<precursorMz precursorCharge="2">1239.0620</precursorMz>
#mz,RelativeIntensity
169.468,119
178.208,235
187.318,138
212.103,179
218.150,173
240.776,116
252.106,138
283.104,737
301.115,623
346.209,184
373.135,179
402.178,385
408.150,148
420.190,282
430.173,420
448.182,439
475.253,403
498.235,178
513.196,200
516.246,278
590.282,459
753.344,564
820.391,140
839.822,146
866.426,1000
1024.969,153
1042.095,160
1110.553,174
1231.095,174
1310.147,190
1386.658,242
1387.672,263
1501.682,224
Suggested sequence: EGNFIEGTQDFEMIIYDEQAK (0.99)
Modifications: none
Formula: C109H161N25O39S
Calculated monoisotopic mass: 2476.1104 Da
Precursor error: -0.4 ppm
Share of listed intensity explained: 67%
Source protein: Hypothetical lipoprotein (Fjoh_3382, A5FEI1)
Protein's organism: Flavobacterium johnsoniae
Observed mass: 2476.109 Da
Order not shown by the fragments: E1-N3, I5-Q9, F11-E12, M13-I14, A20-K21
Annotation: 218.150 y2; 283.104 b3-H2O; 301.115 b3; 346.209 y3; 373.135 internal-DEQ; 420.190 a4; 430.173 b4-H2O; 448.182 b4; 475.253 y4; 590.282 y5; 753.344 y6; 866.426 y7; 1110.553 y9; 1386.658 y11; 1387.672 y11 isotope; 1501.682 y12

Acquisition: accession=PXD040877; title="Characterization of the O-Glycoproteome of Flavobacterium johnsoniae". organism=Flavobacterium johnsoniae UW101. Experimental condition: strain: UW101; extract: SDS-PAGE gel bands, trypsin digest. The peptides result from digestion with trypsin. Measurements were performed with Orbitrap Fusion Lumos as the instrument.